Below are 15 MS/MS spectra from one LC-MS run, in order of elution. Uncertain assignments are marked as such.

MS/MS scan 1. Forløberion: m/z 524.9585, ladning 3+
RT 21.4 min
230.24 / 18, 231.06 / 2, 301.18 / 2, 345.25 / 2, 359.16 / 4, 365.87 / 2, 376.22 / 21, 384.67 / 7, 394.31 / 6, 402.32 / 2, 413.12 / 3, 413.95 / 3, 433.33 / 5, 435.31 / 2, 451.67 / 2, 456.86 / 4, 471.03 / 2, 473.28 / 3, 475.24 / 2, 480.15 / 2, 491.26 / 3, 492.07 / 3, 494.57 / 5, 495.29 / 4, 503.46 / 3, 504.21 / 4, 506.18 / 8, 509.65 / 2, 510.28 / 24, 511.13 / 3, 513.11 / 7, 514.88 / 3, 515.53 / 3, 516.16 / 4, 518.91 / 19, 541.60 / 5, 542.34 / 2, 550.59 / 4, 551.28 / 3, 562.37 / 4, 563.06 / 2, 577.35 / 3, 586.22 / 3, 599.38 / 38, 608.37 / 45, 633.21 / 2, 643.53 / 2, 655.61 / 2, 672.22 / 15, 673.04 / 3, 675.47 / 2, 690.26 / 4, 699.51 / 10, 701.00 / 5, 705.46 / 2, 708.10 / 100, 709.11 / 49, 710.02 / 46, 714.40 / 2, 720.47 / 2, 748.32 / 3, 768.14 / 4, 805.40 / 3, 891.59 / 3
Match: (tmt)-GSSTIATAAADK(tmt) plus a sodium ion in place of a proton (+21.982 Da), site not determined [0.65]; or (tmt)-ATAC(cam)HVRIPYR [0.10]
Another sequence also explains some of the peaks.
Interpreted peaks (top candidate): b11²⁺ at 599.38 | y1 at 376.22 | p-H2O³⁺ at 518.91 | y8²⁺ at 506.18 | y2 at 513.11 | b4 at 562.37 | b5 at 675.47

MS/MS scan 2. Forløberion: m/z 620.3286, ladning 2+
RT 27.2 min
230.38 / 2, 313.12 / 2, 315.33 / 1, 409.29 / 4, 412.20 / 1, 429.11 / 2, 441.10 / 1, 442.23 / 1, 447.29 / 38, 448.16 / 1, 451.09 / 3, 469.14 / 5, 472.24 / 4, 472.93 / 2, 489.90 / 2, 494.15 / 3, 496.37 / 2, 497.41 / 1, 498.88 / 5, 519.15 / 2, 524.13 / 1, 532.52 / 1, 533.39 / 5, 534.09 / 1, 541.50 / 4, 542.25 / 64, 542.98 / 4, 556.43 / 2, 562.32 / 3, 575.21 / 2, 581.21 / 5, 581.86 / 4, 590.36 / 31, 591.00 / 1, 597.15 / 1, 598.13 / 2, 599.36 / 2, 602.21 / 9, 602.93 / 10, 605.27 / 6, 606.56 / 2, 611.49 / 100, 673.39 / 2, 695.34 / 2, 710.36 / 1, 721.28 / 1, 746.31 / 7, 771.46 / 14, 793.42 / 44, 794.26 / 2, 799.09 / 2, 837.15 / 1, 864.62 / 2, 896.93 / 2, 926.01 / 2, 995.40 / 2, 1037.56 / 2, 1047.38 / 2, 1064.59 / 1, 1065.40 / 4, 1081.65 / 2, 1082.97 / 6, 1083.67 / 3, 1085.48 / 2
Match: (tmt)-LEALDANSR, carrying a sodium ion in place of a proton (+21.982 Da) at an undetermined site [0.90]
Interpreted peaks: p-H2O²⁺ at 611.49 | b5 at 793.42 | y4 at 447.29 | y7 at 746.31 | b8 at 1065.40 | b2 at 494.15 | y5 at 562.32 | a8 at 1037.56 | b5 M+1 at 794.26 | y4 M+1 at 448.16

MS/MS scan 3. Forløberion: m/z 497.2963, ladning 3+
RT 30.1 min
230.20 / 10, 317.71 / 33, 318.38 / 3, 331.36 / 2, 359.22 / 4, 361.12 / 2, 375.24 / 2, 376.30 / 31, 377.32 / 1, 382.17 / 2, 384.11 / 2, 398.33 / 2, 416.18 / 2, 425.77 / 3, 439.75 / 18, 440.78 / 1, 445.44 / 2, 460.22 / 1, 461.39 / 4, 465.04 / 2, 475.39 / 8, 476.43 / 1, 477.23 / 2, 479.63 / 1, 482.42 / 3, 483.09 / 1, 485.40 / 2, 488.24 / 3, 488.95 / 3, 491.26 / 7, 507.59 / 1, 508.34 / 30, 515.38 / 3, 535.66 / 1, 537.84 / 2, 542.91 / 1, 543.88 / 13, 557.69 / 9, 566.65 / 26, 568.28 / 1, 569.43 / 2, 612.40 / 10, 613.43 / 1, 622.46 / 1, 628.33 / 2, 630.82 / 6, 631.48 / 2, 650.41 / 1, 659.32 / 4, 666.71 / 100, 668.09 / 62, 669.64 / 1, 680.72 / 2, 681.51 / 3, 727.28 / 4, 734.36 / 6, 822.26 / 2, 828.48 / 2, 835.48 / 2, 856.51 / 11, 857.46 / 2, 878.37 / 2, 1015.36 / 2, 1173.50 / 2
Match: (tmt)-EGVLVEHVK(tmt) with a sodium ion in place of a proton (+21.982 Da) (unlocalised) [0.90]
Interpreted peaks: y1 at 376.30 | b7²⁺ at 508.34 | y8²⁺ at 566.65 | b6²⁺ at 439.75 | y3 at 612.40 | b8²⁺ or y8-H2O²⁺ at 557.69 | y2 at 475.39 | p-H2O³⁺ at 491.26 | y6²⁺ at 488.24 | b3 at 515.38 | b4 at 628.33 | y4²⁺ at 382.17 | a1 at 331.36 | b2-H2O at 398.33 | b6 at 878.37 | y2 M+1 at 476.43 | y3 M+1 at 613.43 | y1 M+1 at 377.32

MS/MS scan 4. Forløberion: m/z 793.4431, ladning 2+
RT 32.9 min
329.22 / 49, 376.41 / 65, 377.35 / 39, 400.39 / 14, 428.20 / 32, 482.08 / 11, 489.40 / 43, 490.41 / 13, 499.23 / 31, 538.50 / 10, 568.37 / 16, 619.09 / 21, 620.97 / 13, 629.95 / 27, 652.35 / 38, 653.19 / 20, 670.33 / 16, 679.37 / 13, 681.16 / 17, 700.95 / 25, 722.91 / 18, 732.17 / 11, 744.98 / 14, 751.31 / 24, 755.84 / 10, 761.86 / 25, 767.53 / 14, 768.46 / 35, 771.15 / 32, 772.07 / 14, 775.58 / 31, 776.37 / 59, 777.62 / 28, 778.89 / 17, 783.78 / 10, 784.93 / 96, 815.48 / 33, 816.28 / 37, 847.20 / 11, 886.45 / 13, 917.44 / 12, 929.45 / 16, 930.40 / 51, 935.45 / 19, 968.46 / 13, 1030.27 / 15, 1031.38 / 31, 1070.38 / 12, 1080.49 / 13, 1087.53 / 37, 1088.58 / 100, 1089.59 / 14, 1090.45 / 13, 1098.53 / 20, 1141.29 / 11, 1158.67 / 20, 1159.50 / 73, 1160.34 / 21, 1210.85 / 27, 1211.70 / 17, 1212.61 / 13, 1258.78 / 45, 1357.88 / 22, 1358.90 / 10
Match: TQVVAGTNYYIK(tmt) [0.99]
Chemical formula: C70[13C]4H117N16[15N]O21; Precursor mass error: +0.1 ppm; Matched intensity: 29%; Cleavages seen: 8 of 11; Stretches of unproven order: T1-V3, G6-T7
Interpreted peaks: y1 at 376.41 | b3 at 329.22 | y2 at 489.40 | y3 at 652.35 | y7 at 1087.53 | y4 at 815.48 | b4 at 428.20 | b8 at 771.15 | b5 at 499.23 | y8 at 1158.67 | y3 M+1 at 653.19 | y5 at 929.45 | b8 M+1 at 772.07 | b10-NH3 at 1080.49 | y2 M+1 at 490.41 | b9-NH3 at 917.44 | b5-NH3 at 482.08

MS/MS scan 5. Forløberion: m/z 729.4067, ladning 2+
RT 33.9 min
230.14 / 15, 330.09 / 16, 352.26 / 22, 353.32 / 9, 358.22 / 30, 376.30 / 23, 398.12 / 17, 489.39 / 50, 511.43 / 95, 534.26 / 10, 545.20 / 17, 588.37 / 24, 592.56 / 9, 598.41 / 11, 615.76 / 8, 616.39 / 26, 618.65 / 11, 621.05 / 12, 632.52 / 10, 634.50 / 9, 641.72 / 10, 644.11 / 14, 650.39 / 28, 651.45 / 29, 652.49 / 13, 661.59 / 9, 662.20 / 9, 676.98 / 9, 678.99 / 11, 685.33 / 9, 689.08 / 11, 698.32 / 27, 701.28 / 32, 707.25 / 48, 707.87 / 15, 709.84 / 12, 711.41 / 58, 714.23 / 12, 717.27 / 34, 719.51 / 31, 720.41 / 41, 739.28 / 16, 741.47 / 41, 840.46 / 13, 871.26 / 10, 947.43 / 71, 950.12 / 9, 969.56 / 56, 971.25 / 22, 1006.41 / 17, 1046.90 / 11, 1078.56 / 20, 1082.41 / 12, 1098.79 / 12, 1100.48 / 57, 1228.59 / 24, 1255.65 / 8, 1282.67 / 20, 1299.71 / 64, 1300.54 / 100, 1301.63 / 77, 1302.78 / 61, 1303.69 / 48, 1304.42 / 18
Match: (tmt)-QMVETELK(tmt) plus a sodium ion in place of a proton (+21.982 Da), site not determined [0.90]
Interpreted peaks: y7 at 1100.48 | y6 at 969.56 | y2 at 489.39 | p-H2O²⁺ at 720.41 | y4 at 719.51 | b1 at 358.22 | b3 at 588.37 | y1 at 376.30 | b4 at 739.28 | b5 at 840.46 | b7 at 1082.41

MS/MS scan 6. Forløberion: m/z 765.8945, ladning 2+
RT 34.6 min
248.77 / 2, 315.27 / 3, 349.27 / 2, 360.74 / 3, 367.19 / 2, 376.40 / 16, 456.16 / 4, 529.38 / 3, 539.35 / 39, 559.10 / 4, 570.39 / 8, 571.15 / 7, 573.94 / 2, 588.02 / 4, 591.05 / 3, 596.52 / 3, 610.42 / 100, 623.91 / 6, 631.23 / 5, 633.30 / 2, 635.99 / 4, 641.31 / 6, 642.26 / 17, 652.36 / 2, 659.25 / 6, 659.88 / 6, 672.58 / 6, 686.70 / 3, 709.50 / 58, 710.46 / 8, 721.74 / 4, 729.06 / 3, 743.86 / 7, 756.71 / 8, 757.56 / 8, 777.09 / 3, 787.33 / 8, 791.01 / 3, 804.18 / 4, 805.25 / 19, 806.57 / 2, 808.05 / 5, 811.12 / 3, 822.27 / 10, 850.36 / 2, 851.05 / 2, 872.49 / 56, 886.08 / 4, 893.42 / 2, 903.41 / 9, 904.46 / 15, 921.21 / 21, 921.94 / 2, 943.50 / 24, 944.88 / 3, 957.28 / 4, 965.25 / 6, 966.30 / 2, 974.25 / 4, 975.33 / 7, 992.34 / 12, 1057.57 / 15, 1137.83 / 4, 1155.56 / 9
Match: IGDGMNAYVAYK(tmt) [0.99]
Chemical formula: C66[13C]4H108N15[15N]O20S; Precursor mass error: -0.4 ppm; Matched intensity: 74%; Cleavages seen: 7 of 11; Stretches of unproven order: I1-M5
Interpreted peaks: y3 at 610.42 | y4 at 709.50 | y5 at 872.49 | y2 at 539.35 | y6 at 943.50 | b9 at 921.21 | b8-NH3 at 805.25 | b7-NH3 at 642.26 | y1 at 376.40 | y7 at 1057.57 | b9-NH3 at 904.46 | b10 at 992.34 | b8 at 822.27 | b9-H2O at 903.41 | b11 at 1155.56 | b6-H2O at 570.39 | y4 M+1 at 710.46 | b10-NH3 at 975.33 | b7-H2O at 641.31 | b7 at 659.25 | b5-H2O at 456.16 | a4 at 315.27 | a9 at 893.42

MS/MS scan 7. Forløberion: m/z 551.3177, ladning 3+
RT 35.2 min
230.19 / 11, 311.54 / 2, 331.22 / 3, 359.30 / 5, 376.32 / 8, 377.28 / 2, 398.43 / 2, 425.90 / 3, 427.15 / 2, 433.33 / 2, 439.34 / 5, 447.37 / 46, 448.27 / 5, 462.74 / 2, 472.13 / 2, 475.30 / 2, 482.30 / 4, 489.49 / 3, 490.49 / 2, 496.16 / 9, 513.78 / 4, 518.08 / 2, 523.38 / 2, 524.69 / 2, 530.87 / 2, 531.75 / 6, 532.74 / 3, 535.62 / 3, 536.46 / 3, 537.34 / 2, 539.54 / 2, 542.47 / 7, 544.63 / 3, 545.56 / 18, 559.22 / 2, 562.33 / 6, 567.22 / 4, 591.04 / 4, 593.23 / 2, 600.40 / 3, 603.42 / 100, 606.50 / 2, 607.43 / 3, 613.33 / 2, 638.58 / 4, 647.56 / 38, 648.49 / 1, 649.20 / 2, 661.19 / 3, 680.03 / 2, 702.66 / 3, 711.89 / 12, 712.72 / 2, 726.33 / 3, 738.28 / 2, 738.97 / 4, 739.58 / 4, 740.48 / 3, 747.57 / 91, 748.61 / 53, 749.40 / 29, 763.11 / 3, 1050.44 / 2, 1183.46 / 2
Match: unidentified

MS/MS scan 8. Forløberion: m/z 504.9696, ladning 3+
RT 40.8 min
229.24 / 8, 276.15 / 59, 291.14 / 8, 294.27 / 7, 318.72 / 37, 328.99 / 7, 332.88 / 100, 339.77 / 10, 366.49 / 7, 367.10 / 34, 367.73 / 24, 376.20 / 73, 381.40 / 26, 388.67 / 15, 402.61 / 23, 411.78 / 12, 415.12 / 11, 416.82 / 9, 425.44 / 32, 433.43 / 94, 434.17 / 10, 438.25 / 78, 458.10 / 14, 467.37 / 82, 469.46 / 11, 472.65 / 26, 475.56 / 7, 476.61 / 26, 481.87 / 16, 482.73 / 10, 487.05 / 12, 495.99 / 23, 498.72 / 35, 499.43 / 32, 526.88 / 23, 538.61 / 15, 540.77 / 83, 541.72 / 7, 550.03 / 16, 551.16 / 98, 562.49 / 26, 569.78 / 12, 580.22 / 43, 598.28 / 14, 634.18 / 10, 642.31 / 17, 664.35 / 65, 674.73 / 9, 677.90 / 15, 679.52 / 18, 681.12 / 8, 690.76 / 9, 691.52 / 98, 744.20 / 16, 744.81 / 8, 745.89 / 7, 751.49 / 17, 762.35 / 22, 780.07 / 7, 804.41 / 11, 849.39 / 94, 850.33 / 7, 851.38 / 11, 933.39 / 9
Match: no reliable match

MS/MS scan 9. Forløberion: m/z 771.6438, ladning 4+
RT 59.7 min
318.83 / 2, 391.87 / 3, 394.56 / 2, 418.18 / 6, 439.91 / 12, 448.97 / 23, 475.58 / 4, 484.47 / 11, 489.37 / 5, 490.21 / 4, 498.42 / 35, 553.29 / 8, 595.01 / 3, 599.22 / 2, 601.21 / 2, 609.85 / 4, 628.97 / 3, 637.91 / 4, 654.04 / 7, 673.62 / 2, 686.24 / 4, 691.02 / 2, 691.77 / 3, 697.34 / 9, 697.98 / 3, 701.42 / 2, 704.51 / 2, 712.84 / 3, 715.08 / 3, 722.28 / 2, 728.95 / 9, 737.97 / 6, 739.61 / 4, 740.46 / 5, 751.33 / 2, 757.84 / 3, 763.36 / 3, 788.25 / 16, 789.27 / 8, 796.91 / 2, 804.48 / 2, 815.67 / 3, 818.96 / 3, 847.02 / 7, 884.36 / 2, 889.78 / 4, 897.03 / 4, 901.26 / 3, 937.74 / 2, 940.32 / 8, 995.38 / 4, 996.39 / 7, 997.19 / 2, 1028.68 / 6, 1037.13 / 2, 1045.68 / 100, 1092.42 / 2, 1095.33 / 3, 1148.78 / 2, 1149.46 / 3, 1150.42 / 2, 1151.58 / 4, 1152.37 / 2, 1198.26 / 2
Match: none found

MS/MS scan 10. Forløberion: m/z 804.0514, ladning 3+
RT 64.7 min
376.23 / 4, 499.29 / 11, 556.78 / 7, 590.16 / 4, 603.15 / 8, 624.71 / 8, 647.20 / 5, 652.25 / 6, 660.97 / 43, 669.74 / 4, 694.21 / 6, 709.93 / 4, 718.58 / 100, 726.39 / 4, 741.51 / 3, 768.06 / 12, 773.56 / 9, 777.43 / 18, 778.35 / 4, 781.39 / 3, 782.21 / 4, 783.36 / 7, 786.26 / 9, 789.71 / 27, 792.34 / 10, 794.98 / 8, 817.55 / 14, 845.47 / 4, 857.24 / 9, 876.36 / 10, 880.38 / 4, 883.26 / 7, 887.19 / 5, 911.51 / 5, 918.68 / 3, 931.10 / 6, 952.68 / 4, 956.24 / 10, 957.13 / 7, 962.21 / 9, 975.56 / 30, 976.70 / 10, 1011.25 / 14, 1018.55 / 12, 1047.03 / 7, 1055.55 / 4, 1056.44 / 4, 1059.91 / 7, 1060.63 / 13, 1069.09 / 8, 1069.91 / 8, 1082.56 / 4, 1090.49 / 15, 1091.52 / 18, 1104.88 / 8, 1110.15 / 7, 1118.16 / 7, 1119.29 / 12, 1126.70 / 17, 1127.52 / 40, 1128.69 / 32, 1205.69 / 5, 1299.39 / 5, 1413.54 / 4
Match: unknown

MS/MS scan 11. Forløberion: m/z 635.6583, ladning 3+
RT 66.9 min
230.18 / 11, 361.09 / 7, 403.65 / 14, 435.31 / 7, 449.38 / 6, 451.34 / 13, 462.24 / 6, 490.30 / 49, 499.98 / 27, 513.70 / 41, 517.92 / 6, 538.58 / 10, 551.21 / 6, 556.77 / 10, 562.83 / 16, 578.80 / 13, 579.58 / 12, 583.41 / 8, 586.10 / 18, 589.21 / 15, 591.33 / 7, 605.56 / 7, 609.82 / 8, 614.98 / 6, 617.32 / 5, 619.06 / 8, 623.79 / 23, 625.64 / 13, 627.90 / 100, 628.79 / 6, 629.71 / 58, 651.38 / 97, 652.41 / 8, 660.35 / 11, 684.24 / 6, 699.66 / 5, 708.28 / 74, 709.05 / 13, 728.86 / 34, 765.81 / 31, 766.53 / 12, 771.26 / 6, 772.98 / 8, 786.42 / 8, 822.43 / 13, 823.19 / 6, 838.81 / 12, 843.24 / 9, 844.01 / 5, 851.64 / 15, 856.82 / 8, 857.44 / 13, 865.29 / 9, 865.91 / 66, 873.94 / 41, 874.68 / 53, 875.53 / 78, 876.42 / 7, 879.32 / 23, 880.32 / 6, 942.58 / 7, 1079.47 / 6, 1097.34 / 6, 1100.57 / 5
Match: (tmt)-MEVAQSELDIYLSR with a sodium ion in place of a proton (+21.982 Da); the site is not settled [0.90]
Interpreted peaks: b9²⁺ at 627.90 | y5 at 651.38 | b6 at 875.53 | y12²⁺ at 708.28 | b13²⁺ at 865.91 | p-H2O³⁺ at 629.71 | b2 at 490.30 | b7²⁺ at 513.70 | b11²⁺ at 765.81 | y10²⁺ at 623.79 | y7 at 879.32 | b3 at 589.21 | b12²⁺ at 822.43 | y6 at 766.53 | b4 at 660.35 | b9-H2O²⁺ at 619.06 | y5 M+1 at 652.41 | y13²⁺ at 772.98 | b1 at 361.09 | b6 M+1 at 876.42 | y7 M+1 at 880.32 | b10²⁺ at 684.24 | a2 at 462.24 | y9-NH3 at 1100.57

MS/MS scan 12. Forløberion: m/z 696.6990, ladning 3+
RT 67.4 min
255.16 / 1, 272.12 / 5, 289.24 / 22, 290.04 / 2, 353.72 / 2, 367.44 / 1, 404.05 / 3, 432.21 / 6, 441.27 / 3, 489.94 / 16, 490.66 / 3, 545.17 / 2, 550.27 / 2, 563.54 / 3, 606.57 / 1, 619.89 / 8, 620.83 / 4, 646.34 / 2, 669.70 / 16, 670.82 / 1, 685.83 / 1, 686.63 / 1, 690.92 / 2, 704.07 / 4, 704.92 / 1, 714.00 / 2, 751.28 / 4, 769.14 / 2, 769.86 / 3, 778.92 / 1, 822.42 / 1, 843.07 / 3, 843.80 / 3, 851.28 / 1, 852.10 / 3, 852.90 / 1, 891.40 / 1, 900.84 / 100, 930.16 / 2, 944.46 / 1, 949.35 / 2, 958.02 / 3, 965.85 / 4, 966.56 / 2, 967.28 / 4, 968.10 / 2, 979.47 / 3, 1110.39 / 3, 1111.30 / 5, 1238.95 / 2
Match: (tmt)-K(tmt)FEDFLVSMEN(deam)NR [0.98]
Chemical formula: C87[13C]8H148N20[15N]2O28S; Precursor mass error: -0.6 ppm; Matched intensity: 71%; Cleavages seen: 7 of 12; Stretches of unproven order: K1-E3, S8-E10, N12-R13
Interpreted peaks: b11²⁺ at 900.84 | y2 at 289.24 | b7²⁺ at 669.70 | b4²⁺ at 489.94 | b6²⁺ at 619.89 | b3²⁺ at 432.21 | y2-NH3 at 272.12 | b8-H2O²⁺ at 704.07 | b5²⁺ at 563.54 | y3 at 404.05 | b10²⁺ at 843.07 | y9 at 1110.39 | p-H2O³⁺ at 690.92

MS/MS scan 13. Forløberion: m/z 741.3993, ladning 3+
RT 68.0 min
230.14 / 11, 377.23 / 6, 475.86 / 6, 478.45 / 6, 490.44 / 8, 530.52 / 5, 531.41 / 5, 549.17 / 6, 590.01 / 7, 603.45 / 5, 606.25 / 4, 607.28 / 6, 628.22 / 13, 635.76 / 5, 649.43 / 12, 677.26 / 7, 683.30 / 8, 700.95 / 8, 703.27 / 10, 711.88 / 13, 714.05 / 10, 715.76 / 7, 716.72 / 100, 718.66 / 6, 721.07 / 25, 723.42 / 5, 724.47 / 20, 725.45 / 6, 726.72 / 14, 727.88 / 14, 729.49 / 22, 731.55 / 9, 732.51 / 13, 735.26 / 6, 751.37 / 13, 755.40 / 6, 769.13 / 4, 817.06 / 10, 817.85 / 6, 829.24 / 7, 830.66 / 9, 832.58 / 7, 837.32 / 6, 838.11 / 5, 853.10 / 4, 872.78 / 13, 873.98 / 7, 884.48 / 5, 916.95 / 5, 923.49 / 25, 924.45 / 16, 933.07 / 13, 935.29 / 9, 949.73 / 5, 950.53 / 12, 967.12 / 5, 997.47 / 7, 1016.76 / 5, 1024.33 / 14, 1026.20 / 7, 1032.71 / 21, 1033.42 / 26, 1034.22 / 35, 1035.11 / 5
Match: no peptide assigned

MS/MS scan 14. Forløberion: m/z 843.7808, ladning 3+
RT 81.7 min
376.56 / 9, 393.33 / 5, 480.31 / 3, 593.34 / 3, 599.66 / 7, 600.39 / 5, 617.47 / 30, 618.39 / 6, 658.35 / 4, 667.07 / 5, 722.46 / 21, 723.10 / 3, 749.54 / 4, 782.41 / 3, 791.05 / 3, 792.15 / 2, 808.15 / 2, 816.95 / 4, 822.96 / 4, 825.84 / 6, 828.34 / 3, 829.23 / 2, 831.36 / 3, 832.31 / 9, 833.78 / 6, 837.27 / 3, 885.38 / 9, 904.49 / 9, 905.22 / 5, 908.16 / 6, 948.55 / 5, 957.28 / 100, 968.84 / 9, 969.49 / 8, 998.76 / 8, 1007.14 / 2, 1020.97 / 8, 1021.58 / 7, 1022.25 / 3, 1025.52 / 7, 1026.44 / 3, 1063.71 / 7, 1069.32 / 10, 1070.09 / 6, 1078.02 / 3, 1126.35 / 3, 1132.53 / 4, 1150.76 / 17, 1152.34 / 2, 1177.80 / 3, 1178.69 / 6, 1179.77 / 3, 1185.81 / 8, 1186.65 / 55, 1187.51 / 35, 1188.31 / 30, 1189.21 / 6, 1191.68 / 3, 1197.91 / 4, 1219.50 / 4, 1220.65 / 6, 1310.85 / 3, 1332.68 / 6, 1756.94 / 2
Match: (tmt)-YSLEYIQALSGSSFDQIK(tmt) with a sodium ion in place of a proton (+21.982 Da); the site is not settled [0.90]
Interpreted peaks: b15²⁺ at 957.28 | y3 at 617.47 | b4 at 722.46 | y17²⁺ at 1069.32 | y1 at 376.56 | b5 at 885.38 | y14²⁺ at 904.49 | y15²⁺ at 968.84 | b6 at 998.76 | b16²⁺ at 1020.97 | y16²⁺ at 1025.52 | y3 M+1 at 618.39 | y10 at 1332.68 | b1 at 393.33 | y3-NH3 at 600.39 | y10²⁺ at 667.07 | y9 at 1219.50 | y8 at 1132.53 | y13²⁺ at 822.96 | b3 at 593.34 | b9 at 1310.85 | b2 at 480.31

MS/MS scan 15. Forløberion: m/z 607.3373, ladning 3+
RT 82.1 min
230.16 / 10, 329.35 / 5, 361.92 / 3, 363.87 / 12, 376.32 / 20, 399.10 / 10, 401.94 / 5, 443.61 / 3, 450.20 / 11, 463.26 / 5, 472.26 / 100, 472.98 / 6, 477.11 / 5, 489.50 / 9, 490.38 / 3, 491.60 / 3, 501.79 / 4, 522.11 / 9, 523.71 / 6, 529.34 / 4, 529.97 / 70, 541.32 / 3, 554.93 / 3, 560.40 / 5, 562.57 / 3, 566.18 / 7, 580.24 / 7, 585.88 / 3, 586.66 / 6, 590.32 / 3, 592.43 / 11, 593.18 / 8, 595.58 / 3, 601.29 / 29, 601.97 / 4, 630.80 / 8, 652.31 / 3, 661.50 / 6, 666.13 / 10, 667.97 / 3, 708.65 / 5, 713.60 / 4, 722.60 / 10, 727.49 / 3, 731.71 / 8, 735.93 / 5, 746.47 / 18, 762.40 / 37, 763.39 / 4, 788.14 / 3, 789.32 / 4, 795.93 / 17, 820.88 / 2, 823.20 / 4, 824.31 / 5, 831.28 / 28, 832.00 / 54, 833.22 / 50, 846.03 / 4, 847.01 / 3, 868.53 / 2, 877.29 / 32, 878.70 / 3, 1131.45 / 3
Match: unidentified

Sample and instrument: The study covers Homo sapiens and Mus musculus. Sorted reticulocytes lysed in urea, reduced/alkylated, chloroform-methanol precipitated, Trypsin/LysC digested, TMT labeled, pooled, basic pH reversed-phase fractionated (12 fractions), nanoLC on Accucore C18, Orbitrap Lumos/Ascend with FAIMS in SPS-MS3 mode. The protease here was trypsin. Note that fragmentation was by CID. MS2 resolution: low (0.5 m/z tolerance).